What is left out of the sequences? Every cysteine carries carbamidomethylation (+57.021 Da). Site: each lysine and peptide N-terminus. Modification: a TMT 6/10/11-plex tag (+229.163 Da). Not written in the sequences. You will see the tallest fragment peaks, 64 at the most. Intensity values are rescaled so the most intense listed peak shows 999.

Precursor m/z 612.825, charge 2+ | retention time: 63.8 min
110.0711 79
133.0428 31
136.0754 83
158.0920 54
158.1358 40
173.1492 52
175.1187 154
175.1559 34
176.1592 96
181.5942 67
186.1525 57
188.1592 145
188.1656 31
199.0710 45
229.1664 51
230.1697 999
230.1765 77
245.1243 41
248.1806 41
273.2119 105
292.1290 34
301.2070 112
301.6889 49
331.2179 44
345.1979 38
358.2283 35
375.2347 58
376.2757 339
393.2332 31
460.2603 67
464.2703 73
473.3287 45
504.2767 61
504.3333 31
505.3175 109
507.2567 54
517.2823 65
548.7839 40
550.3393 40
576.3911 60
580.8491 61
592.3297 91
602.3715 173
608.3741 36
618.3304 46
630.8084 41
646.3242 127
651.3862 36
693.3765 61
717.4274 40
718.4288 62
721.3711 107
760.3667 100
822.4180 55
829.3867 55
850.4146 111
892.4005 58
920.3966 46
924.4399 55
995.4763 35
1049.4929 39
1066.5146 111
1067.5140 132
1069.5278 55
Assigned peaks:
175.1187,y(1)
375.2347,y(3)
504.2767,y(4)
924.4399,y(7)
301.2070,b(1)
464.2703,b(2)
592.3297,b(3)
721.3711,b(4)
850.4146,b(5)
158.0920,y(1)-NH3
245.1243,y(2)-NH3
273.2119,a(1)
693.3765,a(4)
822.4180,a(5)
136.0754,Y immonium
230.1697,intact tag
Proposed sequence: AYQEELSR
Est. probability: 0.99
Mods: only the fixed ones
Calculated monoisotopic mass: 1223.6349 Da
Matched intensity: 41%
Bond coverage: 6 of 7
Observed mass: 1223.635 Da
Stretches of unproven order: L6-S7
Looks chimeric with: TEGENCVNTPEK (3+), giving y(1) 376.2757, b(2) 460.2603, y(2) 505.3175, b(3) 517.2823, y(3) 602.3715, b(4) 646.3242, b(5) 760.3667, b(6) 920.3966

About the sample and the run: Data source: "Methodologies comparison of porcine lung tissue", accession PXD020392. The material is from Sus scrofa domesticus. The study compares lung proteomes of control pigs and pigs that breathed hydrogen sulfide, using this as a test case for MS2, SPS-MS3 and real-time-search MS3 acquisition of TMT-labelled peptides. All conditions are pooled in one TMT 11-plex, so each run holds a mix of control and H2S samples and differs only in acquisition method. Experimental condition: material: lung tissue; tmt mix: control and hydrogen sulfide inhalation lung samples; fraction: fraction 4. The peptides come from proteins digested with trypsin. Fragment spectra were generated by HCD and measured on Orbitrap Fusion Lumos.